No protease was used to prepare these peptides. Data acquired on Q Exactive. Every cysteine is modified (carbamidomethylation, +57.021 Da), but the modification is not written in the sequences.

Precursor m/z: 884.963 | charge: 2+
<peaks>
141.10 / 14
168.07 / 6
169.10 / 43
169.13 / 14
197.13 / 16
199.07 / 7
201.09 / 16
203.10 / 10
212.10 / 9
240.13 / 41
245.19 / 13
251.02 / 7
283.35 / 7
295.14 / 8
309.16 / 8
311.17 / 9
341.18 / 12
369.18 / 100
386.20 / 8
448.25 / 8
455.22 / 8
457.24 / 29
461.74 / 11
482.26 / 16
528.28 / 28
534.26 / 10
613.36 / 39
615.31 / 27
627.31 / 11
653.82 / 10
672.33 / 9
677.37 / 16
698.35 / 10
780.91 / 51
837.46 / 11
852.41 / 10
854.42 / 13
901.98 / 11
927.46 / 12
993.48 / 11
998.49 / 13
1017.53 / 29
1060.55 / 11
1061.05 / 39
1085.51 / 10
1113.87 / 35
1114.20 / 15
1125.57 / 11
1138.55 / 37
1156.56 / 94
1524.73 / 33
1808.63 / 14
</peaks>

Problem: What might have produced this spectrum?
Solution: ADKAAASGPASASAPAAEIL
Probability: 99%
Alternatives: none in contention

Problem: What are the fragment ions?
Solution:
ion	m/z
int PA-CO	141.10
int PA	169.10
int AE	201.09
int APA	240.13
y2	245.19
int APAA	311.17
b4-NH3	369.18
b4	386.20
b11-H2O(2+)	455.22
b5	457.24
int PAAEI	482.26
b6	528.28
b13-H2O(2+)	534.26
y6	613.36
b7	615.31
b15(2+)	627.31
b16-H2O(2+)	653.82
b8	672.33
b17(2+)	698.35
b11	927.46
b12	998.49
b13	1085.51
b14-H2O	1138.55
b14	1156.56
b18	1524.73

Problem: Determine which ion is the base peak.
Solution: m/z 369.18 is assigned as b4-NH3, that is, the first 4 residues (ADKA), charge 1+ after loss of ammonia.